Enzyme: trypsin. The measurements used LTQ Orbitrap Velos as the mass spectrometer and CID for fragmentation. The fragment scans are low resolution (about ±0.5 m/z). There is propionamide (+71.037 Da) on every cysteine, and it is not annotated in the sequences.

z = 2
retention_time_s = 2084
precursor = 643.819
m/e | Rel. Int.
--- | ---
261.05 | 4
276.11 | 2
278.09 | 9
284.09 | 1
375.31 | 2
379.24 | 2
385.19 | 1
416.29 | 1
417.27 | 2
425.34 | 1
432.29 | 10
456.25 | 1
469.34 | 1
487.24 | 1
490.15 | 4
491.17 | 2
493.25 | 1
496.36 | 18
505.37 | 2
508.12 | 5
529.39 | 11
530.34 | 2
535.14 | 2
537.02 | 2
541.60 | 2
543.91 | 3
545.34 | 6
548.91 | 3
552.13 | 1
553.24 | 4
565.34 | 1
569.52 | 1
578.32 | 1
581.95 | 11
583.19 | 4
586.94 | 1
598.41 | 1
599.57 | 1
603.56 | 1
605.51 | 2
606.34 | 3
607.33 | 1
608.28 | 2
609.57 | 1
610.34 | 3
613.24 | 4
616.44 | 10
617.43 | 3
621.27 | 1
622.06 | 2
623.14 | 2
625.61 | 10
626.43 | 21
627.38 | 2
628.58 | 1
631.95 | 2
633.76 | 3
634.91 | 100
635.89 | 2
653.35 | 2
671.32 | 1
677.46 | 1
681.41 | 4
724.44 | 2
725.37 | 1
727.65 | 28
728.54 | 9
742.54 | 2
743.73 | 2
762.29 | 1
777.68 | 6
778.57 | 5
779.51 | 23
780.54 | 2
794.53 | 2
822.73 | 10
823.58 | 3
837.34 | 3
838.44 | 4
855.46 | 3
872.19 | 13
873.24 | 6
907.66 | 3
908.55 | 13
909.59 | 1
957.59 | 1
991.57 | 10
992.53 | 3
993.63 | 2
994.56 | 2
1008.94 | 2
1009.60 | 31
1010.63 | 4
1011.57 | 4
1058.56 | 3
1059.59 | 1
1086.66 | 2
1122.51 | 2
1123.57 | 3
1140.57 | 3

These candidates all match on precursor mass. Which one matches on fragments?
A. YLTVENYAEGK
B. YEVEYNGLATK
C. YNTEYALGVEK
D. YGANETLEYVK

It is C, YNTEYALGVEK.

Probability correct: 0.99
Labelled peaks: b(2)-NH3+ 261.05, b(2)+ 278.09, b(3)+ 379.24, y(4)+ 432.29, y(9)-H2O++ 496.36, b(4)+ 508.12, y(5)+ 545.34, y(6)+ 616.44, y(6)+ M+1 617.43, parent-H2O++ 634.91, y(7)+ 779.51, y(7)+ M+1 780.54, b(7)-H2O+ 837.34, b(7)-NH3+ 838.44, b(7)+ 855.46, y(8)+ 908.55, y(8)+ M+1 909.59, y(9)-H2O+ 991.57, y(9)+ 1009.60, y(9)+ M+1 1010.63, b(9)+ 1011.57, b(10)+ 1140.57